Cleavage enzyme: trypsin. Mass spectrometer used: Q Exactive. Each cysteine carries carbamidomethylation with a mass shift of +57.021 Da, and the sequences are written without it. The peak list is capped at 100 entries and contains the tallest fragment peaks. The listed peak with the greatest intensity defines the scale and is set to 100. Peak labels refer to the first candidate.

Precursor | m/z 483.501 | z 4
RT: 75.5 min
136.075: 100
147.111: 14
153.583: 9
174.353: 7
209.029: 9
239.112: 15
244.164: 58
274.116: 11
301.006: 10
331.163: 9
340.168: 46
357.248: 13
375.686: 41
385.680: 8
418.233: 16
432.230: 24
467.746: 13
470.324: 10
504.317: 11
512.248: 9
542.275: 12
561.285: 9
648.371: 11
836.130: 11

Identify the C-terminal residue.
K, lysine.

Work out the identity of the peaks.
147.111 y1 | 244.164 y2 | 357.248 y3 | 504.317 y4 | 648.371 y6 | 239.112 b2 | 542.275 b5 | 340.168 b6 2+ | 375.686 b7 2+ | 432.230 b8 2+ | 467.746 b9 2+ | 331.163 b6-H2O 2+ | 136.075 immonium Y

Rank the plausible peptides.
HTGVFHAIAEGYGSFLPK (prob. 99%)

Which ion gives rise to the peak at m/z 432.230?
m/z 432.230 is b8 2+: the first 8 residues (HTGVFHAI), charge 2+.

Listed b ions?
b2, b5, b6, b7, b8 and b9.